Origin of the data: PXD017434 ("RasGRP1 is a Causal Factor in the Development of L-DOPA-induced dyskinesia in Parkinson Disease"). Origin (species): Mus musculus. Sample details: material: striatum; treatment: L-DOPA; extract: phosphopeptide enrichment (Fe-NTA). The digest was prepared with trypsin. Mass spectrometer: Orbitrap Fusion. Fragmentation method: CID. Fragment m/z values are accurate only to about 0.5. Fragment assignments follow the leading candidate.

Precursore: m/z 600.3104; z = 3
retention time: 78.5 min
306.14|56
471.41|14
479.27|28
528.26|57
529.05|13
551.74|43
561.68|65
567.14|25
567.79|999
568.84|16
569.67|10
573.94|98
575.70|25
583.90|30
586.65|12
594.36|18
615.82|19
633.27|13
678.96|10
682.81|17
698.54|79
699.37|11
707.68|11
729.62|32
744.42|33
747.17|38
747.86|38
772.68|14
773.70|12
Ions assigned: 567.79 precursor-H3PO4³⁺, 698.54 b9-H3PO4²⁺, 306.14 y2, 744.42 y6, 479.27 b5-H3PO4²⁺
Best match: (+229.16)-DGS(+79.97)K(+229.16)EPIVEMR
Estimated probability: 0.99
Close rivals: none
PTMs: a TMT 6/10/11-plex tag on the N-terminus, phosphorylation on S3 and a TMT 6/10/11-plex tag on K4 | Chemical formula: C68[13C]8H130N17[15N]2O26PS | Calculated monoisotopic mass: 1797.9102 Da | Mass error: -0.5 ppm | Share of listed intensity explained: 65% | Backbone bonds with an ion: 2 of 10 | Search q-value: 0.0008 | Protein match: Neural cell adhesion molecule 2 (Ncam2, O35136) | Species: Mus musculus